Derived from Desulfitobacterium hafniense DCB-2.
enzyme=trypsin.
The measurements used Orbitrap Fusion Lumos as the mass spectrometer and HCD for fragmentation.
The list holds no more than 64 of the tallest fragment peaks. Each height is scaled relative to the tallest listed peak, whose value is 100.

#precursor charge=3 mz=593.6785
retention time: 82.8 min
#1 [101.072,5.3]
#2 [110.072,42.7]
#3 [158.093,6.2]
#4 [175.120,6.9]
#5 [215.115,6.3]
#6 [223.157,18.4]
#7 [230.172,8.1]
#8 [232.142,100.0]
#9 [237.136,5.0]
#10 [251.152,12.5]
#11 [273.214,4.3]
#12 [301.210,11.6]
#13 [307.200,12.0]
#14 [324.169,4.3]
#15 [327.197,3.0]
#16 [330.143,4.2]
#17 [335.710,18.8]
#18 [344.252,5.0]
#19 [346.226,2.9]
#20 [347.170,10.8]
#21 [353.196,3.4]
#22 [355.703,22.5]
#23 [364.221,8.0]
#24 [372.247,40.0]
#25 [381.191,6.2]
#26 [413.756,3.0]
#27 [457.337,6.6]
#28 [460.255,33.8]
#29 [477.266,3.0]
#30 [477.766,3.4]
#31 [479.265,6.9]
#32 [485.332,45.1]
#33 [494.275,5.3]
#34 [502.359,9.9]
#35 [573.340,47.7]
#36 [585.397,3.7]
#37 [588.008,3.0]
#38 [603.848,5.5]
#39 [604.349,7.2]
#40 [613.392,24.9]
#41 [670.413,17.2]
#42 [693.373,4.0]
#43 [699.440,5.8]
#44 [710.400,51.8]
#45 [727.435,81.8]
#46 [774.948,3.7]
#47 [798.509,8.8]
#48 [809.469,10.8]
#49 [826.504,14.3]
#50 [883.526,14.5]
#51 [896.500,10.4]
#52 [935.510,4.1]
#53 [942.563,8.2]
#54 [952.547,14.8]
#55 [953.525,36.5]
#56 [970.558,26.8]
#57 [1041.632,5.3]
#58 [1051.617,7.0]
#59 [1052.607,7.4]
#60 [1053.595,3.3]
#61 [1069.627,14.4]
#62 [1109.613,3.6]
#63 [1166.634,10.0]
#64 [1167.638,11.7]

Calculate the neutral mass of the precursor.
The value is 1778.014 Da, the product of (m/z − 1.00728) and 3.

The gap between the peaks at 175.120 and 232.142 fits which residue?
Spacing 57.022 -> glycine (G), residue mass 57.021.

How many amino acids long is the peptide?
Residues: 16.

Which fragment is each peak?
y1+ +R 175.120, y2+ +G 232.142, y3+ +D 347.170, y4+ +L 460.255, y5+ +I 573.340, y6+ +H 710.400, y6++ 355.703, y7+ +V 809.469, y8+ +S 896.500, y9+ +G 953.525, y9++ 477.266, y11+ +GV 1109.613, y12+ +G 1166.634, b1+ +(+229.16)-A 301.210, b2+ +A 372.247, b3+ +L 485.332, b4+ +Q 613.392, b5+ +G 670.413, b6+ +G 727.435, b7+ +V 826.504, b8+ +G 883.526, b9+ +S 970.558, b10+ +V 1069.627, b11++ +H 603.848, y1-NH3+ 158.093, y2-NH3+ 215.115, y3-NH3+ 330.143, y6-NH3+ 693.373, y9-H2O+ 935.510, b9-H2O+ 952.547, b10-H2O+ 1051.617, b10-NH3+ 1052.607, a1+ 273.214, a2+ 344.252, a3+ 457.337, a4+ 585.397, a6+ 699.440, a7+ 798.509, a9+ 942.563, a10+ 1041.632, prec-NH3+++ 588.008, internal HI-CO 223.157, internal VH 237.136, internal HI 251.152, internal SVH 324.169, internal GSVH 381.191, internal HILD 479.265, imm. Q 101.072, imm. H 110.072, intact tag 230.172, y9++ 13C 477.766, b11++ 13C 604.349, y12+ 13C 1167.638

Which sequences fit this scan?
(+229.16)-AALQGGVGSVHILDGR 0.99

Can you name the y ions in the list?
y1, y2, y3, y4, y5, y6, y7, y8, y9, y11 and y12.

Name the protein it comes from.
Acetylglutamate kinase (argB, B8FWU9), residues 262 to 277.